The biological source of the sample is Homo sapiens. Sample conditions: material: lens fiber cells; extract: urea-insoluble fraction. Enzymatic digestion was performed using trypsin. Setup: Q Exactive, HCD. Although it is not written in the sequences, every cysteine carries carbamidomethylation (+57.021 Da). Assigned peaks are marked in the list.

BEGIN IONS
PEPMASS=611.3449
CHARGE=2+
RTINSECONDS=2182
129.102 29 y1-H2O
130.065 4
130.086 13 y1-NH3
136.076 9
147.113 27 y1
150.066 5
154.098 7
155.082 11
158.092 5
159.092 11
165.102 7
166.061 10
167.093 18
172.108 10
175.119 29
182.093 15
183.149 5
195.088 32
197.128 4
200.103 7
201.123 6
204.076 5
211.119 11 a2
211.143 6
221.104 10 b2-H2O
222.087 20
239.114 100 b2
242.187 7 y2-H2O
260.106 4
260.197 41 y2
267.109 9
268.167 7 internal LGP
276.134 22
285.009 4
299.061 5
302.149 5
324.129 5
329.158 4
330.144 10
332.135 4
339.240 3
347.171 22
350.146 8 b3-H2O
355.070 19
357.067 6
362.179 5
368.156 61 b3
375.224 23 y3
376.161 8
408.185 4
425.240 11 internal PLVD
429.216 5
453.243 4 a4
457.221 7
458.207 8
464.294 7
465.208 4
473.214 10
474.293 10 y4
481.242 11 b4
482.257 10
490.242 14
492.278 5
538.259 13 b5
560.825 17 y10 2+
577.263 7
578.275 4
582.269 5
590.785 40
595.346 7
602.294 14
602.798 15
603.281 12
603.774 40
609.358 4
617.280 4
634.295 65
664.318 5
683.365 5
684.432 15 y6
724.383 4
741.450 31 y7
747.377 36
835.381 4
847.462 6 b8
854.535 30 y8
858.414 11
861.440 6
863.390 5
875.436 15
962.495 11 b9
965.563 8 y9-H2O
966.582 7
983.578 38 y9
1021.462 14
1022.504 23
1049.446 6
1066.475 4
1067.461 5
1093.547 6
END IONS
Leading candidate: THELGPLVDLK
Assignment confidence: 0.99
PTMs: none
Precursor mass error: -1.0 ppm
Share of listed intensity explained: 40%
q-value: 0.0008
Organism: Homo sapiens
Observed mass: 1220.675 Da
Cleavage: one end was not made by the enzyme
Residues whose order the peaks leave open: P6-L7